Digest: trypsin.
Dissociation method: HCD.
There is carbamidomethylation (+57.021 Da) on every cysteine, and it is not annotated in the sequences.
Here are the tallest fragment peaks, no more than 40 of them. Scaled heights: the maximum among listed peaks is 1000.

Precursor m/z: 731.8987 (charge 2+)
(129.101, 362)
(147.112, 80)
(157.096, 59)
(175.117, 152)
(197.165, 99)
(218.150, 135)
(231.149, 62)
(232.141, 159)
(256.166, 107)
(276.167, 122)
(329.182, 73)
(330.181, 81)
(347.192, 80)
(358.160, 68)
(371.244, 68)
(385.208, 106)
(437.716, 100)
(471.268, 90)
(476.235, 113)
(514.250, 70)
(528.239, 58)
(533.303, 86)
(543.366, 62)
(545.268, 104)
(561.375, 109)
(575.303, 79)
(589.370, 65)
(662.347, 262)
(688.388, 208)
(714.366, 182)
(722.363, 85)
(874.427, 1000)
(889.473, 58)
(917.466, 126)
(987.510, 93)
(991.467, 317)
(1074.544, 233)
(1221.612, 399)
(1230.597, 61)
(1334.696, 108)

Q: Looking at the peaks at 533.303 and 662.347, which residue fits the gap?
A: A difference of 129.044 is observed; it matches glutamate (E), residue mass 129.043.

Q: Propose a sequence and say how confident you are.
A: KIFSIPDEKETR (firm)

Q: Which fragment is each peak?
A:
y1: 175.117
y2: 276.167
b3-H2O: 371.244
y7^2+: 437.716
y4: 533.303
a5: 561.375
b5: 589.370
y5: 662.347
y7: 874.427
y8: 987.510
y9: 1074.544
y10: 1221.612
y11: 1334.696

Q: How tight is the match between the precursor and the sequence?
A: The error is +0.1 ppm, given a calculated m/z of 731.8986.